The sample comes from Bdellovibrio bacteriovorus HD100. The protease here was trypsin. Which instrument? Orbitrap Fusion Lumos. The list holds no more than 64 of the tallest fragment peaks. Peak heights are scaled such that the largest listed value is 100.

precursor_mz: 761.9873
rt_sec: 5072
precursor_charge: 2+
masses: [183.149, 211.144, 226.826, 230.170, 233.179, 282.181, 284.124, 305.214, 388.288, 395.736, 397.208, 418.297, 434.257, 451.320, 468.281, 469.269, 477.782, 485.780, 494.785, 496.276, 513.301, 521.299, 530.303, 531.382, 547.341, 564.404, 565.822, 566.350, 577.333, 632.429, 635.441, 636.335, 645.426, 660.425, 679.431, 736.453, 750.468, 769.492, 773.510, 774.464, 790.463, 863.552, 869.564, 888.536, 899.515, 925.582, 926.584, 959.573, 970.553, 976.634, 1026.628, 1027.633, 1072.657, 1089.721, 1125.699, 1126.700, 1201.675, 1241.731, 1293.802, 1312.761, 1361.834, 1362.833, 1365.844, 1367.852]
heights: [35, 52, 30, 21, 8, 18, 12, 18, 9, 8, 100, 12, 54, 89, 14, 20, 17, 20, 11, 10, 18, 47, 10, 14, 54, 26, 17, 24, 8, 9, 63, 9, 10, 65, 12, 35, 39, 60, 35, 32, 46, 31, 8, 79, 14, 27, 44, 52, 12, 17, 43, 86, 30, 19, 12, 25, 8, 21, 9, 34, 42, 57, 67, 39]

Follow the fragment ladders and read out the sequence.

The precursor is at m/z 761.9873, its charge is 2+, and its neutral mass is 1521.960 Da.

The y series is read from the C-terminus and starts from water plus a proton (19.018):
y1 451.320: +432.302 = K(+304.21)
y2 564.404: +113.084 = L/I
y3 635.441: +71.037 = A
y4 750.468: +115.027 = D
y5 863.552: +113.084 = L/I
y6 976.634: +113.082 = L/I
y7 1089.721: +113.087 = L/I
The whole peptide (MH+) lies 433.25 above the last y ion, matching E with the terminal +304.21

b series, reading in from the N-terminus, initial value a proton (1.007):
b1 434.257: +433.250 = E with the terminal +304.21
b2 547.341: +113.084 = L/I
b3 660.425: +113.084 = L/I
b4 773.510: +113.085 = L/I
b5 888.536: +115.026 = D
b6 959.573: +71.037 = A
b7 1072.657: +113.084 = L/I
Between the last b ion and the whole peptide (MH+ - H2O): 432.30 = K(+304.21)

matched_peptide = [+304.2071]-ELLLDAIK[+304.2071]; calculated_mass = 1521.963 Da. Caveat: nothing in these steps tells L from I.

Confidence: 99%
Labelled peaks: {"tag ion": 305.214, "b1": 434.257, "y1": 451.320, "b2": 547.341, "y2": 564.404, "a3": 632.429, "y3": 635.441, "b3": 660.425, "y4": 750.468, "b4": 773.510, "y5": 863.552, "b5": 888.536, "b6": 959.573, "y6": 976.634, "b7": 1072.657, "y7": 1089.721}